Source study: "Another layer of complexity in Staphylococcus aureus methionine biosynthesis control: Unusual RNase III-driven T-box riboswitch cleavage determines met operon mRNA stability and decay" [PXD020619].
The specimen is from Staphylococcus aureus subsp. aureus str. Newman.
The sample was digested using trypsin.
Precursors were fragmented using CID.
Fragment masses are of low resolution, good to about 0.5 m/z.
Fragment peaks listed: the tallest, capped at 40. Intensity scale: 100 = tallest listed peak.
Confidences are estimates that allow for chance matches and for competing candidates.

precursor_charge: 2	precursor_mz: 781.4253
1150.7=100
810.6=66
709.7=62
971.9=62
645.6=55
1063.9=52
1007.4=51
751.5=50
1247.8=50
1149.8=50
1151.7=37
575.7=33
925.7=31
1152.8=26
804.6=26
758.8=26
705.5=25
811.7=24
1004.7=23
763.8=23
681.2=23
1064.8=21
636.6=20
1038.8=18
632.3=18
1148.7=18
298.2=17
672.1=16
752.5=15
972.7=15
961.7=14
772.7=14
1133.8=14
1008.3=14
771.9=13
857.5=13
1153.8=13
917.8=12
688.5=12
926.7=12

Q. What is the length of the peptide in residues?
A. 14 residues.

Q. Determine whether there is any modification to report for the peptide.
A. The answer is no.

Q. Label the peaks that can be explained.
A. 298.2 is b2-NH3; 688.5 is y7-NH3 or y13(2+); 705.5 is y7; 772.7 is precursor-H2O(2+); 804.6 is y8; 857.5 is b7; 917.8 is y9; 1004.7 is y10; 1133.8 is y11; 1247.8 is y12

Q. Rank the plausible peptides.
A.
1) WKNESIVGVMLASK [0.99]

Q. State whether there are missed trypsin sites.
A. It contains 1, located after K2.

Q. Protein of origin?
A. Phosphoribosylamine--glycine ligase (purD, P65895), residues 319 to 332.

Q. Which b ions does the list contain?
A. b7.

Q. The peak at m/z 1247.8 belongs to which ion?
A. Ion y12 is the peak at m/z 1247.8: the last 12 residues (NESIVGVMLASK), charge 1+.